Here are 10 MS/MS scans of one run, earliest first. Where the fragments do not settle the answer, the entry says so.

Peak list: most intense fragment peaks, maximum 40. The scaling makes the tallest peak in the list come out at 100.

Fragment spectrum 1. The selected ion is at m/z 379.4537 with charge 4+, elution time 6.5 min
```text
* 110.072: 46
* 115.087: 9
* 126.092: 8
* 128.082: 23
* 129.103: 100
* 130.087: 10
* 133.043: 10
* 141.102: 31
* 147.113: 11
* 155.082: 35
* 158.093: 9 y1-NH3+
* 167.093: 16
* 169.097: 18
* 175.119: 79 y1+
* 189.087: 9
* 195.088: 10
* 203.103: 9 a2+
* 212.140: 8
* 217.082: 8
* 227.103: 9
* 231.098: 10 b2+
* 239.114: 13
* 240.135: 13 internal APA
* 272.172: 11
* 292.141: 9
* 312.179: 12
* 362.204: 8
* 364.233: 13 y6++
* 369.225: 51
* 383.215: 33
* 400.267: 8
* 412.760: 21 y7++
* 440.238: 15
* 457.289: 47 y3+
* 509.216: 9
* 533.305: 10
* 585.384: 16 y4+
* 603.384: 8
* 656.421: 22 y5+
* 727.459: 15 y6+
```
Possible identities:
* TENSTSAPAAKPK[+57.0215]R: more likely than not
* TENSTSAPAAK[+57.0215]PKR: less likely

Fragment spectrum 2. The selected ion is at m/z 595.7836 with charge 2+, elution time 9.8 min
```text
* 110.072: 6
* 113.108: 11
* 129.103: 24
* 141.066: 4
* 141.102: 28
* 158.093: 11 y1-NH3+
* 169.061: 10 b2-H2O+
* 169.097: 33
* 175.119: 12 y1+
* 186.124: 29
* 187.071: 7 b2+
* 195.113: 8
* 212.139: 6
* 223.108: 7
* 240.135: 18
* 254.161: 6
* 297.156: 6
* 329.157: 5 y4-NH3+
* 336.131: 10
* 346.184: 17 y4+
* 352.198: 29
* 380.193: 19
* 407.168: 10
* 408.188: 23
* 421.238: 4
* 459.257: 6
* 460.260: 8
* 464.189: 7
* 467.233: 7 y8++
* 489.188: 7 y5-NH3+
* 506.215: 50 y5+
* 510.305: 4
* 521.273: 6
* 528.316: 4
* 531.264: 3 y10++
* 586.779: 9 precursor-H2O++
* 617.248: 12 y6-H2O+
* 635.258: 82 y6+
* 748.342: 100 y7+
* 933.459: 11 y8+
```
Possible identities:
* EGAK[+57.0215]LEC[+57.0215]GGGR: more likely than not

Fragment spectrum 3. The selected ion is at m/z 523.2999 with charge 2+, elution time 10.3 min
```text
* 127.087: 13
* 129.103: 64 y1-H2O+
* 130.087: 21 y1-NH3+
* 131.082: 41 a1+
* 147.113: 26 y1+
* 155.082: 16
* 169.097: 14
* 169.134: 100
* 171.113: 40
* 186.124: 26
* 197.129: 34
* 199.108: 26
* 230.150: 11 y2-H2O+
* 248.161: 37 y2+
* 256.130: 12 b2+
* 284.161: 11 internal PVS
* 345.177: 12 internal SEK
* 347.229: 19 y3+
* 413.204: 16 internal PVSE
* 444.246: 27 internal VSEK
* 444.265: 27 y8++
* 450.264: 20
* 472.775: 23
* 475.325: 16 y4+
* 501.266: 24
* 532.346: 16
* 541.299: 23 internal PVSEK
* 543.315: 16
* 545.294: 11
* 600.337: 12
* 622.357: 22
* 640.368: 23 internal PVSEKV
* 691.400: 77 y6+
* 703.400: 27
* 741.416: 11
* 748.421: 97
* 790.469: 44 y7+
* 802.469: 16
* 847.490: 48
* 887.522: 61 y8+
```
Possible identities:
* [+57.0215]-TPVSEKVTK: more likely than not

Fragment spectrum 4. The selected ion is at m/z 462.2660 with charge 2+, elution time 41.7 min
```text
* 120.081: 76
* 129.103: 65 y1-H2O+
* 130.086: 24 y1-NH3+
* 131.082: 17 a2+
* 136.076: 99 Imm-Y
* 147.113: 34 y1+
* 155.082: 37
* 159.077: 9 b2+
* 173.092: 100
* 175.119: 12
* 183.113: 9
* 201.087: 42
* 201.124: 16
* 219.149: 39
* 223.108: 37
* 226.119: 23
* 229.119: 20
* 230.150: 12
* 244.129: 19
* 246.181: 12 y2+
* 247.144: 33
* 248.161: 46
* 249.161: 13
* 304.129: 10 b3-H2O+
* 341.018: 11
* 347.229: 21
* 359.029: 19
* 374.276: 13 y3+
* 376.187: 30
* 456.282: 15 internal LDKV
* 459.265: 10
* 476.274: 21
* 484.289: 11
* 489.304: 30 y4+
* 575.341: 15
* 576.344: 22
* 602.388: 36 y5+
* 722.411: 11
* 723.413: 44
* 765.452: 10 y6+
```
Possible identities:
* ASYLDKVK: almost certain

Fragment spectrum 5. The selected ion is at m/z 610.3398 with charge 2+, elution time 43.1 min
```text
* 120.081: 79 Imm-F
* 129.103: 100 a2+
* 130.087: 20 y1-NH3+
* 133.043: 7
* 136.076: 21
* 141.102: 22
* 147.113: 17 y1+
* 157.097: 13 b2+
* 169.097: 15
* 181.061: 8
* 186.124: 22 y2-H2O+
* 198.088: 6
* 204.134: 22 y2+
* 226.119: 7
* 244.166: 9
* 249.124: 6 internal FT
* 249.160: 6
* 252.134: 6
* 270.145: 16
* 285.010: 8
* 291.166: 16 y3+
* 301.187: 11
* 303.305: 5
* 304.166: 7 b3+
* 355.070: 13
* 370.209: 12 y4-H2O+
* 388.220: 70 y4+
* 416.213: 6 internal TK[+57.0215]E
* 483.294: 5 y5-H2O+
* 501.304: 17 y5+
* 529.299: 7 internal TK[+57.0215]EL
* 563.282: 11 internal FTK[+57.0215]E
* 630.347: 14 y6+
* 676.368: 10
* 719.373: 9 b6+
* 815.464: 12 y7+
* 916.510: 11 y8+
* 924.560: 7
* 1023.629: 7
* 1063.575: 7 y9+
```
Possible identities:
* GVFTK[+57.0215]ELPSGK: more likely than not

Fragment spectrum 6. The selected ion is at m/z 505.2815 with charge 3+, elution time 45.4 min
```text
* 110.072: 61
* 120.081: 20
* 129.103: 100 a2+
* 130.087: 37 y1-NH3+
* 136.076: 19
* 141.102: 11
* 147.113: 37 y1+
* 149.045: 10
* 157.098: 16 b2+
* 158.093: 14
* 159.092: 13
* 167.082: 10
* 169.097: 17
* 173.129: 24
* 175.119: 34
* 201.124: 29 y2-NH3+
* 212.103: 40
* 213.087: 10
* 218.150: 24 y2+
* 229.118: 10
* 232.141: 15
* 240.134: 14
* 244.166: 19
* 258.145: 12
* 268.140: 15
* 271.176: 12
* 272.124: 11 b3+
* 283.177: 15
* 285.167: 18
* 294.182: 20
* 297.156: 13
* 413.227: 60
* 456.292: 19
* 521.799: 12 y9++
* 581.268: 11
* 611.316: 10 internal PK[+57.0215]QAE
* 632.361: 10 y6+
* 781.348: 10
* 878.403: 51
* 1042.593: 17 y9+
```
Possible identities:
* VGDLSPK[+57.0215]QAETLAK: about even

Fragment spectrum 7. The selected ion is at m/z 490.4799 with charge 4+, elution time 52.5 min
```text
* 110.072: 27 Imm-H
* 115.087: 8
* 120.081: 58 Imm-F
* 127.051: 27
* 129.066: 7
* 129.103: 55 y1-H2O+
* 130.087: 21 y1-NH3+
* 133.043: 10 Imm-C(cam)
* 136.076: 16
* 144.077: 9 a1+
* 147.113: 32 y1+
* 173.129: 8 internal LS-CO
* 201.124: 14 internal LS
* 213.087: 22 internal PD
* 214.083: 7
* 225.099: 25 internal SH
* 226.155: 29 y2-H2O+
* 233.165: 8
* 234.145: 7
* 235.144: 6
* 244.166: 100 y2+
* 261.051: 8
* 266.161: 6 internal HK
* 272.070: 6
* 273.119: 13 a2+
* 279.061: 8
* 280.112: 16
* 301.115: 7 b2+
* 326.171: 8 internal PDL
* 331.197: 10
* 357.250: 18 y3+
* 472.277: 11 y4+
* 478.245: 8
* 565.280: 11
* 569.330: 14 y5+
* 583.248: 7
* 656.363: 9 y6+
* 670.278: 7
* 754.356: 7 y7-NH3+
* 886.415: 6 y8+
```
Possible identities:
* [+57.0215]-NEC[+57.0215]FLSHKDDSPDLPK: more likely than not

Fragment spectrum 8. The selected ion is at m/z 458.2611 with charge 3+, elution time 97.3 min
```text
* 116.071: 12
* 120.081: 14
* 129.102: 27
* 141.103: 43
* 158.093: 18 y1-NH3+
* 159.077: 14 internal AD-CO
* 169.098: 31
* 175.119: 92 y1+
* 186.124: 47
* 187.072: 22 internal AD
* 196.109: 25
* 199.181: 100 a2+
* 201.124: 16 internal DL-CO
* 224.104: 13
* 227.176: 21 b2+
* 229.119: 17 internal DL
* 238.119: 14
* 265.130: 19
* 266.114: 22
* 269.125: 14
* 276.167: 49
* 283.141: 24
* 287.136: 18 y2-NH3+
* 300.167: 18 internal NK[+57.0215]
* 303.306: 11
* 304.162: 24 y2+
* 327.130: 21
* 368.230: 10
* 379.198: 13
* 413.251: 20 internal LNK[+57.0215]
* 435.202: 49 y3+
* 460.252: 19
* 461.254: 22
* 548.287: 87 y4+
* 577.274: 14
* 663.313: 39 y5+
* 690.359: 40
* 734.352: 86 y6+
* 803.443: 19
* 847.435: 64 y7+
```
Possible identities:
* LLNK[+57.0215]LADLMER: about even
* [+57.0215]-LLNKLADLMER: less likely

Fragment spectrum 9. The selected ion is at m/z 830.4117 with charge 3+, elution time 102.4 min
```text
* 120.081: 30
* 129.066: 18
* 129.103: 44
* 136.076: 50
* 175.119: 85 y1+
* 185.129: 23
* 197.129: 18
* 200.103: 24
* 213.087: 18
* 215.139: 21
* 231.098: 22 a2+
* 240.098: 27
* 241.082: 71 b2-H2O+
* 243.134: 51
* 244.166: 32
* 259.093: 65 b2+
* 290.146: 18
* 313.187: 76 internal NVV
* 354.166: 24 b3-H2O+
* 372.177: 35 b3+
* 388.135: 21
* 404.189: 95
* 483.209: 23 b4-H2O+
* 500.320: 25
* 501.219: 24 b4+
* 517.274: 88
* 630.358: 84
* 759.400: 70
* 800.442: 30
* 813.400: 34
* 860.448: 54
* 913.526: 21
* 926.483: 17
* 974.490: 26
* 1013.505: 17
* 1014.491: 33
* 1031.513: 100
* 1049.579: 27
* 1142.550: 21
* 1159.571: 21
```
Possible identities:
* EEIEASNIDNVVLDEDRSGARR via the M+2 peak: about even

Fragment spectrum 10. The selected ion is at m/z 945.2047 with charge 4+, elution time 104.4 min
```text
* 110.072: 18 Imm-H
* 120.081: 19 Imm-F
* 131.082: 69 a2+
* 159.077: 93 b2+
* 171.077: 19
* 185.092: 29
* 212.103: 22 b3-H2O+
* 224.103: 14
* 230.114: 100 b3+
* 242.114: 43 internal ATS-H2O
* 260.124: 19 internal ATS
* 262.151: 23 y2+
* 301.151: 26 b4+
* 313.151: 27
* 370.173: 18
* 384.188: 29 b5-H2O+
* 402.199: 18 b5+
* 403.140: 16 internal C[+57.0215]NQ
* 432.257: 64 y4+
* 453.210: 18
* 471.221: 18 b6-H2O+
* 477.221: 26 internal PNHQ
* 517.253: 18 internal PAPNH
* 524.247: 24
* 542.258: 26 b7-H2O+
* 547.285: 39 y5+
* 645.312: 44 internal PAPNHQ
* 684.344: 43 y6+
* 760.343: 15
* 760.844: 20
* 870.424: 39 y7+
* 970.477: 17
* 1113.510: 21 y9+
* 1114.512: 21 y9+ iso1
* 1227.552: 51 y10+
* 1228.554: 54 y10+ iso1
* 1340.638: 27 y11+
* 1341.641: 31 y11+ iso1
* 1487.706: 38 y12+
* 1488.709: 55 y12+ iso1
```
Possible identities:
* SAAATSAVPAPNHQPEVFC[+57.0215]NQIFINNEWHDAVSR: highly likely

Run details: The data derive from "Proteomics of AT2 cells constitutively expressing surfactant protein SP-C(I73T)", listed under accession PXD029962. Sampled organism(s): Mus musculus. Sample details: strain: C57BL/6J; material: isolated lung alveolar type 2 cells; genotype: wild type (WT/CreERT). The protein sample was treated with trypsin for digestion. Acquired on Q Exactive HF with HCD.